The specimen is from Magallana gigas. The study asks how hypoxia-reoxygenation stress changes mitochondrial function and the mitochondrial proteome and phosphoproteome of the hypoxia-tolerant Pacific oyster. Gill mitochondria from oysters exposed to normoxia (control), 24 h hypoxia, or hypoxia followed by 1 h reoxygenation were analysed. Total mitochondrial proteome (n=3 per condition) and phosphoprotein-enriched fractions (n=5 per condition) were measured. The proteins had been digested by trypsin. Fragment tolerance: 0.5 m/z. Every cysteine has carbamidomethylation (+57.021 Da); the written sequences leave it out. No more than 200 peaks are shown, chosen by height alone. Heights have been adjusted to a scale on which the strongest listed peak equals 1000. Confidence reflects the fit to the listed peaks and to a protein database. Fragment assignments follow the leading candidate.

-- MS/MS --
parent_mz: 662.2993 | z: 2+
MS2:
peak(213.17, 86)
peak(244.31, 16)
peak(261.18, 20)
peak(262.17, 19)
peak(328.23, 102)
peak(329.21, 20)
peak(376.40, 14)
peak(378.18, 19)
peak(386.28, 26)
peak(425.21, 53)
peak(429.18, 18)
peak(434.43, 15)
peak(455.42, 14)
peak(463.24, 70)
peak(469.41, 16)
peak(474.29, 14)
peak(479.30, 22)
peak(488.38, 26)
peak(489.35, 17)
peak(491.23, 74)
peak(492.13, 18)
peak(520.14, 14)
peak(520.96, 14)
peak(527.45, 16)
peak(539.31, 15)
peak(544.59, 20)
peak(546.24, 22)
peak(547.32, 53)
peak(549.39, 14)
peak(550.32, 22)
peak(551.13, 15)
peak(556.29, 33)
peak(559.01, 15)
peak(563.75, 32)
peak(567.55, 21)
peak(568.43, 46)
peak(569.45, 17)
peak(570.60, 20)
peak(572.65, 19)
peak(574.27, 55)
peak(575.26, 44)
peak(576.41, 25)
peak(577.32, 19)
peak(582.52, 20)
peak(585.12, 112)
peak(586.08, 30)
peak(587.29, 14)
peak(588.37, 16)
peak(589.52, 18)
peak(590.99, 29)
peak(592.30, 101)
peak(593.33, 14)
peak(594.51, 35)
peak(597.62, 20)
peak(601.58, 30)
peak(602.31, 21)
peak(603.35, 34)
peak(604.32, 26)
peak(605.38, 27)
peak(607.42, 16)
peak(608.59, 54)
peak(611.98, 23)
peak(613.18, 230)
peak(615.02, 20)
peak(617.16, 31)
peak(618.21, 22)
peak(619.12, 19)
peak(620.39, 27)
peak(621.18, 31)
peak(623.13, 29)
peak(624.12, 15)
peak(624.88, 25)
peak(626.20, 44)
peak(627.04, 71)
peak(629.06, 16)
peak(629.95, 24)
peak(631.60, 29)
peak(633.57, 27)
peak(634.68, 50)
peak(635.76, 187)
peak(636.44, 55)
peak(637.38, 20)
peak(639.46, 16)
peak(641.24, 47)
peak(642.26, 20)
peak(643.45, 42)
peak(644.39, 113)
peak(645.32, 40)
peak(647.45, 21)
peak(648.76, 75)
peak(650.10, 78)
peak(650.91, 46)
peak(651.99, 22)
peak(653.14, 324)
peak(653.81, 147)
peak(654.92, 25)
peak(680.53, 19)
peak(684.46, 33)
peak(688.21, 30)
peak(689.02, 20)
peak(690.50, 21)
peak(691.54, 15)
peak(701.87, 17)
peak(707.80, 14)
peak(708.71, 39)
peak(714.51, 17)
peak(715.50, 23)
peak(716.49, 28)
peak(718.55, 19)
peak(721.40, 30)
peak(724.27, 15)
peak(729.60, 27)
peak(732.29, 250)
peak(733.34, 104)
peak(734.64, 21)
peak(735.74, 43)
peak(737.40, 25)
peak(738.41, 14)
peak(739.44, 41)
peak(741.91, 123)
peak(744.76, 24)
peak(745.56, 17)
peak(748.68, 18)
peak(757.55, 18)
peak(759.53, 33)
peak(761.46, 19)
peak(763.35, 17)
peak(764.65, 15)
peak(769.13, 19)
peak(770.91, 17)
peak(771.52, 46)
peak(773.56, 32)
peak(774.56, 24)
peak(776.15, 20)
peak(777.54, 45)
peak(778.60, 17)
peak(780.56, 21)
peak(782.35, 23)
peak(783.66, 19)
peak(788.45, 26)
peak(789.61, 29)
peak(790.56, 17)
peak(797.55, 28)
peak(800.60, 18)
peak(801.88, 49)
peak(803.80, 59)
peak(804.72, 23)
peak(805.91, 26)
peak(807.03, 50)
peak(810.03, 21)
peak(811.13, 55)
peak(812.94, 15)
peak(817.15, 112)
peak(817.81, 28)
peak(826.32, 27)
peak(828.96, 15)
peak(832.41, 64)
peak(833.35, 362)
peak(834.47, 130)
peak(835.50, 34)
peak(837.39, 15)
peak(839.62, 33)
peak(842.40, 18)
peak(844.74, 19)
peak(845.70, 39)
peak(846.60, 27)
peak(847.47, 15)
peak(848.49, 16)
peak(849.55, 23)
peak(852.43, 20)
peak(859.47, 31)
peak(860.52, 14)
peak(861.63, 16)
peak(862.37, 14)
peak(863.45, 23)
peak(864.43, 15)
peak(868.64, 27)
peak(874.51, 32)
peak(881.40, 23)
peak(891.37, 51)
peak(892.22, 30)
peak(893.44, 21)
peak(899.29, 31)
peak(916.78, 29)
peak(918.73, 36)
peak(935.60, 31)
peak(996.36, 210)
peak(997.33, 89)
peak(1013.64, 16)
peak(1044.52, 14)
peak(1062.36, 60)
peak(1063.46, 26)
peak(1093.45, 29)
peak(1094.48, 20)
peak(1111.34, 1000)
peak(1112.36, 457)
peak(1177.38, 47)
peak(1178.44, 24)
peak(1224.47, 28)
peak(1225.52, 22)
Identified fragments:
425.21: y(3) +YDK
585.12: y(4) +C
732.29: y(5) +F
833.35: y(6) +T
996.36: y(7) +Y
1111.34: y(8) +D
1224.47: y(9) +I
613.18: y(9)^2
213.17: b(2) +VI
328.23: b(3) +D
491.23: b(4) +Y
592.30: b(5) +T
739.44: b(6) +F
899.29: b(7) +C
1062.36: b(8) +Y
1177.38: b(9) +D
1093.45: y(8)-18
574.27: b(5)-18
721.40: b(6)-18
881.40: b(7)-18
463.24: a(4)
653.14: prec-18^2
492.13: b(4) isotope
586.08: y(4) isotope
593.33: b(5) isotope
733.34: y(5) isotope
834.47: y(6) isotope
997.33: y(7) isotope
1063.46: b(8) isotope
1112.36: y(8) isotope
1178.44: b(9) isotope
1225.52: y(9) isotope
Candidate sequences:
- VIDYTFCYDK | 99%
Mods: only the fixed ones
Calculated monoisotopic mass: 1322.5853 Da
Matched intensity: 46%
Backbone bonds with an ion: 9 of 9
Residues the ladder does not order: none